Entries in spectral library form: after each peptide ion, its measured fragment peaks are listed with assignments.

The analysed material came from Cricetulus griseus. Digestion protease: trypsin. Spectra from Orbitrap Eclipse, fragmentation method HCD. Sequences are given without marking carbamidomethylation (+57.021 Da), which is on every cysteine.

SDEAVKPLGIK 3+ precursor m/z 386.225
* 110.072:59
* 115.050:137
* 120.081:81
* 129.103:1000 (y1-H2O)
* 130.065:180
* 130.087:286 (y1-NH3)
* 131.082:107
* 131.118:107
* 133.043:77
* 136.076:45
* 143.118:163
* 147.113:432 (y1)
* 155.082:46
* 157.061:548
* 159.092:101
* 169.098:44
* 171.113:65
* 173.092:91
* 173.129:107
* 175.072:365 (a2)
* 175.119:142
* 181.061:43
* 183.077:43
* 183.150:96
* 185.056:43 (b2-H2O)
* 185.165:54
* 197.129:57
* 199.072:47
* 201.088:129
* 203.067:385 (b2)
* 211.145:106
* 217.083:166
* 218.151:99
* 220.637:55
* 225.124:58
* 228.171:84
* 229.101:78
* 242.151:74
* 245.078:219
* 246.128:365
* 260.198:63 (y2)
* 263.659:85
* 264.182:98 (y5^2)
* 268.166:193 (internal PLG)
* 274.123:80
* 282.182:100
* 284.161:67
* 288.204:55
* 299.209:61 (y3-H2O)
* 307.176:45
* 314.099:55 (b3-H2O)
* 316.115:174 (internal DEA)
* 317.219:226 (y3)
* 319.716:58 (y6-NH3^2)
* 326.681:53
* 328.230:114 (y6^2)
* 332.110:109 (b3)
* 333.214:111
* 335.686:151
* 345.160:72
* 353.219:52
* 353.256:183
* 365.220:49
* 368.231:51
* 372.153:64
* 377.719:49
* 377.764:52 (y7^2)
* 381.251:167 (internal PLGI)
* 384.195:52
* 389.252:147
* 393.200:129
* 396.262:115 (internal AVKP)
* 403.147:70 (b4)
* 413.283:209 (y8^2)
* 417.222:80
* 421.711:123
* 428.288:212
* 430.304:120 (y4)
* 456.294:118
* 468.799:289 (y9-H2O^2)
* 477.227:57
* 477.804:121 (y9^2)
* 481.315:44
* 499.325:317
* 509.346:236
* 516.290:70
* 526.312:111 (y10-H2O^2)
* 527.357:997 (y5)
* 529.336:322
* 535.318:159 (y10^2)
* 558.338:48
* 559.323:57
* 612.409:85
* 613.343:44
* 637.441:54
* 655.452:396 (y6)
* 670.365:95
* 677.400:49
* 754.520:150 (y7)
* 825.557:82 (y8)
Assignment confidence: 0.99

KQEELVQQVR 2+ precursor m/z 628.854
* 129.066:49
* 129.102:613
* 129.108:24
* 130.086:25
* 131.118:32
* 136.076:24
* 147.113:55
* 158.093:27 (y1-NH3)
* 175.119:307 (y1)
* 181.628:71
* 195.113:35
* 197.165:55
* 200.139:22
* 205.098:37
* 212.140:31
* 213.125:20
* 222.124:79
* 239.151:191 (b2-H2O)
* 240.099:32 (internal QE-H2O)
* 240.135:216 (b2-NH3)
* 241.082:51
* 242.150:46
* 257.161:127 (b2)
* 258.109:53 (internal QE)
* 274.188:63 (y2)
* 299.176:21
* 351.166:21
* 353.218:25
* 368.194:55 (b3-H2O)
* 369.178:31 (b3-NH3)
* 370.125:49
* 370.247:21
* 372.178:33 (internal EEL)
* 372.225:31
* 386.204:91 (b3)
* 387.152:66 (internal QEE)
* 402.247:71 (y3)
* 461.521:23
* 469.242:25
* 472.245:24
* 482.225:28
* 483.209:28
* 488.285:23
* 497.236:26 (b4-H2O)
* 498.219:25 (b4-NH3)
* 499.289:37
* 500.237:38 (internal QEEL)
* 512.349:20
* 513.276:21 (y4-NH3)
* 515.247:77 (b4)
* 516.241:21
* 517.300:44
* 520.254:35
* 530.306:320 (y4)
* 536.276:59
* 537.275:99
* 540.317:45
* 555.800:177 (y9-H2O^2)
* 564.804:53 (y9^2)
* 579.777:48
* 583.310:22
* 588.269:24
* 593.295:22
* 594.294:24
* 598.270:22
* 600.336:111
* 602.290:53
* 604.614:25
* 607.332:21
* 610.322:93 (b5-H2O)
* 611.327:107
* 611.832:116
* 614.322:21
* 619.843:56 (precursor-H2O^2)
* 620.286:32
* 620.340:499 (precursor-NH3^2)
* 622.995:28
* 669.833:23
* 678.360:24
* 702.365:22
* 727.400:78 (b6)
* 734.828:25
* 742.458:257 (y6)
* 747.365:37
* 770.309:27
* 871.501:329 (y7)
* 954.400:21
* 958.525:21
* 982.527:51 (y8-H2O)
* 1000.543:1000 (y8)
* 1015.420:59
* 1082.584:51 (b9)
* 1092.222:24
* 1110.587:57 (y9-H2O)
* 1111.577:126 (y9-NH3)
* 1118.472:31
* 1119.461:24
* 1128.601:601 (y9)
* 1138.592:29
* 1139.574:43
Assignment confidence: 0.99

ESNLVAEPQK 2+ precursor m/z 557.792
* 110.071:346
* 120.081:1000
* 129.066:176
* 129.102:697 (y1-H2O)
* 130.086:441 (y1-NH3)
* 136.076:129
* 147.077:396
* 147.113:678 (y1)
* 175.071:363
* 175.119:144
* 181.625:102
* 185.165:86
* 199.072:98 (b2-H2O)
* 200.140:87
* 207.113:157
* 209.140:238
* 213.160:80
* 217.082:78 (b2)
* 225.098:92
* 226.119:181
* 228.135:68
* 235.108:102
* 237.135:214
* 238.119:63
* 240.098:135
* 260.197:111
* 283.144:87
* 295.104:135
* 303.146:155
* 304.130:278
* 313.115:515 (b3-H2O)
* 315.167:64 (internal SNL)
* 317.219:96
* 320.172:120
* 322.140:73
* 331.125:222 (b3)
* 352.690:131
* 353.192:270
* 372.225:776 (y3)
* 396.207:169
* 396.708:353
* 398.204:250
* 404.251:278
* 416.215:75 (a4)
* 426.199:247 (b4-H2O)
* 444.210:104 (b4)
* 451.733:92
* 461.238:113
* 469.741:158
* 470.242:696
* 480.246:134
* 483.257:136 (y4-H2O)
* 487.270:82
* 501.268:151 (y4)
* 502.252:78
* 504.753:111
* 513.759:531
* 518.237:105
* 525.268:89 (b5-H2O)
* 530.753:69
* 533.266:60
* 539.265:175
* 543.813:76
* 546.232:81
* 547.235:89
* 548.270:495
* 567.315:392
* 572.305:877 (y5)
* 599.331:78
* 643.361:94
* 646.303:71
* 671.373:887 (y6)
* 687.366:80
* 704.373:255
* 705.376:518
* 707.882:116
* 709.295:73
* 710.297:117
* 719.333:90
* 763.383:106
* 772.386:75
* 784.457:165 (y7)
* 791.406:349
* 792.408:871
* 805.380:175
* 836.339:167
* 845.439:59
* 853.344:90
* 854.350:299
* 873.434:72
* 878.405:445
* 898.500:141 (y8)
* 900.317:76
* 902.461:112
* 903.454:118
* 938.470:78
* 939.474:577
* 967.436:254
* 977.473:150
* 1001.367:73
Assignment confidence: 0.99